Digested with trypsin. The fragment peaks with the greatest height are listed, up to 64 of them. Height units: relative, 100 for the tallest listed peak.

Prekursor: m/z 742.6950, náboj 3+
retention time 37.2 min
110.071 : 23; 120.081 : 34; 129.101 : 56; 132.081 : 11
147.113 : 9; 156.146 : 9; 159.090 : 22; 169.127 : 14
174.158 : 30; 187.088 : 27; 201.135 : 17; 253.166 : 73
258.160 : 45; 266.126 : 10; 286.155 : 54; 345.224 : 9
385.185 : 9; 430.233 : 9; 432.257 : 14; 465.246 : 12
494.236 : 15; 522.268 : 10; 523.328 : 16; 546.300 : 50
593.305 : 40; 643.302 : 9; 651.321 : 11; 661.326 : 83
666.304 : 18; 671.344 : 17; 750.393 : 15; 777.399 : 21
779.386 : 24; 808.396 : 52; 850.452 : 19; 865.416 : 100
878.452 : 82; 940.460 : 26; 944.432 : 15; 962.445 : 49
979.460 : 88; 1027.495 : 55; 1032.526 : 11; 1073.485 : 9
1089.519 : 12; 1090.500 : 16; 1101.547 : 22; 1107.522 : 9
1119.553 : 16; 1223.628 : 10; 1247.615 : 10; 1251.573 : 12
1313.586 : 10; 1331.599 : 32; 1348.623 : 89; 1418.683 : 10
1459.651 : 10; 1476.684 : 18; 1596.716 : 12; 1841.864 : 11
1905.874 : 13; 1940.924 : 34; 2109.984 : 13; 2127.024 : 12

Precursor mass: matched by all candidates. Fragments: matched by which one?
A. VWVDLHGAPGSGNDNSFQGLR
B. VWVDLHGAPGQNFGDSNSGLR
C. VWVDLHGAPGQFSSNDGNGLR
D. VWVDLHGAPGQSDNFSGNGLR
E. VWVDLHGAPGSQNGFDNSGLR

E
The counts of b and y ions that match are 13 for A, 13 for B, 11 for C, 13 for D and 20 for E.

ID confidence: 99%
Annotated peaks: y3 = 345.224, y4 = 432.257, y5 = 546.300, y6 = 661.326, y7 = 808.396, y8 = 865.416, y9 = 979.460, y10 = 1107.522, y12 = 1251.573, y13 = 1348.623, y15 = 1476.684, y18 = 1841.864, y19 = 1940.924, b2 = 286.155, b6 = 750.393, b8 = 878.452, b10 = 1032.526, b11 = 1119.553, b12 = 1247.615, b14 = 1418.683, y10-NH3 = 1090.500, y13-NH3 = 1331.599, y13-NH3²⁺ = 666.304, y15-NH3 = 1459.651, y16-NH3 = 1596.716, y20-NH3 = 2109.984, b11-H2O = 1101.547, a2 = 258.160, a8 = 850.452, HGA internal = 266.126, VDLH internal = 465.246, Imm-H = 110.071, Imm-F = 120.081, Imm-W = 159.090